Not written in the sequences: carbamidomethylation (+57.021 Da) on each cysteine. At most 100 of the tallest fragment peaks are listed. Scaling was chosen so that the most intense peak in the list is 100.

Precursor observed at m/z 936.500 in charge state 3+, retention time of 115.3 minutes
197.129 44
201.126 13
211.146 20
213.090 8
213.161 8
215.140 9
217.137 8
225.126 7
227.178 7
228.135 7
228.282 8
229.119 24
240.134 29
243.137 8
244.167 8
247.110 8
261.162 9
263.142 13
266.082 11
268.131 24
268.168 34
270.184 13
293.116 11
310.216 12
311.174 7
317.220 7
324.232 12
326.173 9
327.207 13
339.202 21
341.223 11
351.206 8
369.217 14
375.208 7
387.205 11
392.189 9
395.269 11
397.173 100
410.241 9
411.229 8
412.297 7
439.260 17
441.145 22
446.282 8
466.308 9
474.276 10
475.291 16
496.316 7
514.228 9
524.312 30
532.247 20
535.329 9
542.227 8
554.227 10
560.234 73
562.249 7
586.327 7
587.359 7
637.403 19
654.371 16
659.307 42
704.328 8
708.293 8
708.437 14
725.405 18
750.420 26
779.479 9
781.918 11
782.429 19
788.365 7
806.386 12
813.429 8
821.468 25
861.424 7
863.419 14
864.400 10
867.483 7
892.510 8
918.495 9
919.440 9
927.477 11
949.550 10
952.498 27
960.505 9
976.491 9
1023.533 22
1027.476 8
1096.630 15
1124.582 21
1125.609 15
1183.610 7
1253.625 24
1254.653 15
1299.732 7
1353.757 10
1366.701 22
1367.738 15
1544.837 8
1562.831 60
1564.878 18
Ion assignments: 317.220 [y3 +GLK], 475.291 [y5 +SA], 750.420 [y7 +FQ], 411.229 [y8²⁺ +A], 952.498 [y9 +M], 1023.533 [y10 +A], 1124.582 [y11 +T], 1253.625 [y12 +E], 1366.701 [y13 +I], 1562.831 [y15 +PV], 781.918 [y15²⁺], 268.131 [b3 +[Gln->pyro-Glu]-QGV], 397.173 [b4 +E], 560.234 [b5 +Y], 659.307 [b6 +V], 806.386 [b7 +F], 976.491 [b9 +GI], 586.327 [y6-NH3], 1544.837 [y15-H2O], 542.227 [b5-H2O], 788.365 [b7-H2O], 240.134 [a3], 268.168 [int GIP], 270.184 [int GIV], 310.216 [int IPV], 327.207 [int GIVG], 439.260 [int PVIE]
Candidate: [Gln->pyro-Glu]-QGVEYVFGIVGIPVIETAMAFQSAGLK
Confidence: confident, 99%
Modifications: cyclisation to pyroglutamate on the N-terminus
Monoisotopic mass: 2806.4615 Da
Matched intensity: 43%
Cleavages seen: 16 of 26
Neutral mass: 2806.478 Da

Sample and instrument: Derived from Bombyx mori. Experimental condition: material: whole animal; time: pupa, day 3 post-pupation; stage: pupa. The proteins underwent trypsin digestion. Instrument: Orbitrap Exploris 480; fragmentation: HCD.